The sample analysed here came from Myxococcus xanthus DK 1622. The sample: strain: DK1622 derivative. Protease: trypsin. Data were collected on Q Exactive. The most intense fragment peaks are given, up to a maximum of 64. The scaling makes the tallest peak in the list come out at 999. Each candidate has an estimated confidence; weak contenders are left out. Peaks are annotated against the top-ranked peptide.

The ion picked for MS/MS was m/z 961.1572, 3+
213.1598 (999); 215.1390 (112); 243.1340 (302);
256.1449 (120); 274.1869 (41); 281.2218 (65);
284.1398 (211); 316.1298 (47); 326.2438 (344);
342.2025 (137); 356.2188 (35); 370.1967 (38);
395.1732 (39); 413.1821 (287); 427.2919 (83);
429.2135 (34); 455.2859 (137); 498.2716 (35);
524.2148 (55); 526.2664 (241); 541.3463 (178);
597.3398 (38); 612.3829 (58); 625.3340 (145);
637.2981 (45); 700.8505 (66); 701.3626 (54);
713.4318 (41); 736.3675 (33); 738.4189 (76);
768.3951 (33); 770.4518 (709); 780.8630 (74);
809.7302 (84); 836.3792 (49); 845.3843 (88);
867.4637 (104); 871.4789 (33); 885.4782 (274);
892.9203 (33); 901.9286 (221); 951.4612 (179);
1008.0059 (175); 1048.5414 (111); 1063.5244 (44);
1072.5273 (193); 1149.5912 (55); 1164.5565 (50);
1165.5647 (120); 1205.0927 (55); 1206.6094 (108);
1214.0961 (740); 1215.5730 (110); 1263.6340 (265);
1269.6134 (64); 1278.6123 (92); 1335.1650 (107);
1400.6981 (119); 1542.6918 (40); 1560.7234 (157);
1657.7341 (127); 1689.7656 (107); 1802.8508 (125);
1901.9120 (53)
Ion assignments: b2 at 213.1598, int. LE-CO at 215.1390, int. LE at 243.1340, int. PW-CO at 256.1449, y2 at 274.1869, int. PW at 284.1398, int. WE at 316.1298, b3 at 326.2438, int. VLE at 342.2025, int. EPW-H2O at 395.1732, int. EPW at 413.1821, a4 at 427.2919, int. WEL at 429.2135, b4 at 455.2859, int. LEPW at 526.2664, y5 at 541.3463, y6 at 612.3829, int. PWELV at 625.3340, y14++ at 700.8505, y7 at 713.4318, b6 at 738.4189, y8 at 770.4518, y15++ at 780.8630, y16-H2O++ at 836.3792, y16++ at 845.3843, b7 at 867.4637, y9 at 885.4782, y17-H2O++ at 892.9203, y17++ at 901.9286, y18++ at 951.4612, y19++ at 1008.0059, y10 at 1048.5414, y20-H2O++ at 1063.5244, y20++ at 1072.5273, y11 at 1149.5912, y21++ at 1165.5647, y22-H2O++ at 1205.0927, y12 at 1206.6094, y22++ at 1214.0961, y13 at 1263.6340, y23-H2O++ at 1269.6134, y23++ at 1278.6123, y24++ at 1335.1650, y14 at 1400.6981, y15 at 1560.7234, y16 at 1689.7656, y17 at 1802.8508, y18 at 1901.9120
Sequence: LVLEPWELVLEC[+57.0215]HGGTYN[+0.9840]GTAPAVVR
Match probability: 0.99
Modified residues: carbamidomethylation on C12 and deamidation on N18
Molecular formula: C130H201N33O39S
Calculated monoisotopic mass: 2880.4480 Da
Mass error: +0.6 ppm
Matched intensity: 90%
Cleavages seen: 21 of 25
Protein match: SWIM zinc finger domain protein (MXAN_0141, Q1DFZ9)
Position in protein: 261-286
Organism: Myxococcus xanthus
Residues whose order the peaks leave open: L1-V2, P22-V24, V25-R26